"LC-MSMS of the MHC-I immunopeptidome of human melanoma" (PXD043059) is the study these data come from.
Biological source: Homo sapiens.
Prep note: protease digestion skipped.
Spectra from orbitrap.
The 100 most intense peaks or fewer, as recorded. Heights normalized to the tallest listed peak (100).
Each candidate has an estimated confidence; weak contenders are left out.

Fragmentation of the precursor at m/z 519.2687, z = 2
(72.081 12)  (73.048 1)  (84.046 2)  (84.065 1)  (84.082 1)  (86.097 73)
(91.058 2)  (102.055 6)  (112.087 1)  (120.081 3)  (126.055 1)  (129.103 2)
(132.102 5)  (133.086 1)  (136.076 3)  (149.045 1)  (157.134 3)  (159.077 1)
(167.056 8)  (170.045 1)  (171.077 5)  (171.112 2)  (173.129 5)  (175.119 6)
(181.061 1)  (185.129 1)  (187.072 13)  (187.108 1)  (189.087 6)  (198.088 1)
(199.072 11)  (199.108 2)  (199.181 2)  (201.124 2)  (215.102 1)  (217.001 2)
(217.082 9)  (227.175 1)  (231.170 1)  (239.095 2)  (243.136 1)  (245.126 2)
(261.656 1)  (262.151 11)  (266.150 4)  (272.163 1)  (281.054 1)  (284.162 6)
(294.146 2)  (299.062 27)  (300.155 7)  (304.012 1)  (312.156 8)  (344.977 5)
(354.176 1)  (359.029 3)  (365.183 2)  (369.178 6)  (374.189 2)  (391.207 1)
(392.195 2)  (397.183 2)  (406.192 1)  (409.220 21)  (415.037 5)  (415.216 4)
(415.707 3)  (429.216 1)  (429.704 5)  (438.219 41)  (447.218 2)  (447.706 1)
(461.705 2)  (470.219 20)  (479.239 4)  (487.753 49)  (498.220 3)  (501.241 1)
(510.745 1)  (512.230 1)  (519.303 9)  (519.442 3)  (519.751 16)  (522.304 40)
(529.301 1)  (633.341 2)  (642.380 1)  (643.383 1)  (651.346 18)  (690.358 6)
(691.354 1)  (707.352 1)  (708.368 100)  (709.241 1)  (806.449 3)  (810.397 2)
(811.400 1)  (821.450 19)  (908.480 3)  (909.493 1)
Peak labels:
175.119	y1+ +R
262.151	y2+ +S
409.220	y3+ +F
522.304	y4+ +L
261.656	y4++
651.346	y5+ +E
708.368	y6+ +G
821.450	y7+ +I
908.480	y8+ +S
217.082	b2+ +ES
245.126	y2-NH3+
391.207	y3-H2O+
392.195	y3-NH3+
633.341	y5-H2O+
690.358	y6-H2O+
199.072	b2-H2O+
312.156	b3-H2O+
369.178	b4-H2O+
498.220	b5-H2O+
102.055	a1+
189.087	a2+
159.077	int GE-CO
171.112	int IG
173.129	int SI-CO
187.072	int GE
201.124	int SI
243.136	int EL
300.155	int IGE
84.046	E-H2O immonium
86.097	L/I immonium
112.087	R-NH3 immonium
120.081	F immonium
Match: ESIGELFSR
P(correct): 99%
PTMs: none
Calculated mass: 1036.5189 Da
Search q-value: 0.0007
Protein: Serine-protein kinase ATM (ATM, Q13315)
Protein positions: 2183-2191
Protein's organism: Homo sapiens